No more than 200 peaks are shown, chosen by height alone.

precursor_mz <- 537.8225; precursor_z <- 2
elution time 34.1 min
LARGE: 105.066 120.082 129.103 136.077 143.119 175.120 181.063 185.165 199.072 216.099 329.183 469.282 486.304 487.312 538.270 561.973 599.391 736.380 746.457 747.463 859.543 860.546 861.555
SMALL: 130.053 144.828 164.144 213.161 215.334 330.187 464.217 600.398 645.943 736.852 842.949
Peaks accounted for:
immonium F	120.082
y1	175.120
b2-NH3	199.072
b2	216.099
b3	329.183
b3 13C	330.187
y4-NH3	469.282
y4	486.304
y4 13C	487.312
y5	599.391
y5 13C	600.398
y6	746.457
y6 13C	747.463
y7	859.543
y7 13C	860.546
y7 13C2	861.555
Shortlist: {"SQLFLPTLR": 0.99}
Modifications: none | Elemental formula: C50H83N13O13 | Calculated mass: 1073.6233 Da | Precursor mass error: +6.6 ppm | Explained intensity: 72% | Bond coverage: 5 of 8 | Observed mass: 1073.630 Da

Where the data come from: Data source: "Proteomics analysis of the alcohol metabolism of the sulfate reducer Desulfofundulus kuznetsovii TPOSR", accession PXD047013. The sample is from Desulfofundulus sp. TPOSR. Sample conditions: strain: TPOSR (DSM 110707); genome: GCF_011393055.1; material: cells; treatment: lactate (20 mM) as electron donor; time: mid-exponential phase. Digestion of the proteins employed trypsin. Fragmentation by HCD; spectra measured on Orbitrap Exploris 480.